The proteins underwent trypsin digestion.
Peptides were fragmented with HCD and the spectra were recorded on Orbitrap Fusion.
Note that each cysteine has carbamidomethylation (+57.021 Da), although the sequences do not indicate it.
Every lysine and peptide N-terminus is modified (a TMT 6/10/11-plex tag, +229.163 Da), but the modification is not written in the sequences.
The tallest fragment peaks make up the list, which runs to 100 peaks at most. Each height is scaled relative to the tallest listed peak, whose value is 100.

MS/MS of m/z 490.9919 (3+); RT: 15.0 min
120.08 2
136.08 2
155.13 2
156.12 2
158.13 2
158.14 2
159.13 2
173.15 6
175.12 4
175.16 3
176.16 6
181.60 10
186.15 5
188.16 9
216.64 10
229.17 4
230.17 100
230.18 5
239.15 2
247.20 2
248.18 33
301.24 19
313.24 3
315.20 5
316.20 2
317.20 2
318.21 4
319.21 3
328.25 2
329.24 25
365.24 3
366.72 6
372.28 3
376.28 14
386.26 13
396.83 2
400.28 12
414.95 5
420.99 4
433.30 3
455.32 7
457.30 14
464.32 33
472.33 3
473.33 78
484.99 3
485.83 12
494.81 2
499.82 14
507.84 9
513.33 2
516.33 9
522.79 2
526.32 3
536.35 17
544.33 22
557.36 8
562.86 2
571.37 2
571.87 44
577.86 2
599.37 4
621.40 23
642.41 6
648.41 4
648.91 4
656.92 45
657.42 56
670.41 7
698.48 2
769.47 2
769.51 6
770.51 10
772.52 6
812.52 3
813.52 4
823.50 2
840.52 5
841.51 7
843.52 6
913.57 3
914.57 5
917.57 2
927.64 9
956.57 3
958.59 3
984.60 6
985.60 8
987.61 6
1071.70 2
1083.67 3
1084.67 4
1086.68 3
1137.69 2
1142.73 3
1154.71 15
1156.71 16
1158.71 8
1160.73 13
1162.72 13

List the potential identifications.
VAGSPKPK, probability 0.99

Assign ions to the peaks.
230.17: intact tag; 301.24: a1; 329.24: b1; 372.28: a2; 376.28: y1; 400.28: b2; 455.32: y2-H2O; 457.30: b3; 464.32: y4²⁺; 473.33: y2; 484.99: parent-H2O³⁺; 499.82: b6²⁺; 507.84: y5²⁺; 516.33: a4; 526.32: b4-H2O; 536.35: y6²⁺; 544.33: b4; 562.86: y7-H2O²⁺; 571.87: y7²⁺; 599.37: GSPK internal; 927.64: y4; 1071.70: y6; 1142.73: y7

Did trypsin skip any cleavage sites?
No, none.

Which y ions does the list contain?
y1, y2, y4, y5, y6 and y7.

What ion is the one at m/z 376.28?
The ion observed at m/z 376.28 is y1. It represents the last residue (K), charge 1+.